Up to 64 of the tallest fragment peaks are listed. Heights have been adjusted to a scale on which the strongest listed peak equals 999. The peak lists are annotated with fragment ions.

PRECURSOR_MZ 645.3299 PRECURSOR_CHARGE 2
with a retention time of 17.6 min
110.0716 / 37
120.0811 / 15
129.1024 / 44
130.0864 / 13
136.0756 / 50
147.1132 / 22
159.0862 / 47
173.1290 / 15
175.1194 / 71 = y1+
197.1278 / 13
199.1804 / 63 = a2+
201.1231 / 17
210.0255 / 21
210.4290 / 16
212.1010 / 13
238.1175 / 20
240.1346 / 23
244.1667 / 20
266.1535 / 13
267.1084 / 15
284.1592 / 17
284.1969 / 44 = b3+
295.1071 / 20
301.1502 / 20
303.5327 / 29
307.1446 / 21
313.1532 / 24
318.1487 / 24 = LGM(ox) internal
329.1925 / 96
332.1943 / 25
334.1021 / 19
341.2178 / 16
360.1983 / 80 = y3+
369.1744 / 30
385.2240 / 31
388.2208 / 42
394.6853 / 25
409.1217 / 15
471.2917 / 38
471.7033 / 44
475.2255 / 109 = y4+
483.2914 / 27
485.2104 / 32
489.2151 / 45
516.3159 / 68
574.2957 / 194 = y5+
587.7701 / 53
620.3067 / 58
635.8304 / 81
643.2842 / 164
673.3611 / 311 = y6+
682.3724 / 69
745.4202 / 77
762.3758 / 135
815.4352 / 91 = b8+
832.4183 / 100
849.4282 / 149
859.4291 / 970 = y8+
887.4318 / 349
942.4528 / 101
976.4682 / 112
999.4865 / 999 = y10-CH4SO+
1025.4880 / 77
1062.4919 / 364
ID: LLGM(ox)GEVVDANR
Probability correct: 99%
Lower-ranked matches: none found
Modifications: oxidation on M4 | Theoretical neutral mass: 1288.6445 Da | Error: +0.6 ppm | Explained intensity: 50% | Backbone bonds with an ion: 7 of 11 | Protein match: Transmembrane 9 superfamily member (CHLRE_01g024350v5, A8HQ21) | Species: Chlamydomonas reinhardtii | Neutral mass: 1288.645 Da | Residues whose order the peaks leave open: L1-G3, G5-E6, A10-N11

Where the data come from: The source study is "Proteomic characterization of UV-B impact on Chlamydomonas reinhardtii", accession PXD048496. The sample comes from Chlamydomonas reinhardtii. The sample: material: cells, membrane-enriched pellet; treatment: UV-B; time: 16 h; medium: High Salt Medium. The digestion used trypsin. Instrument = Q Exactive HF.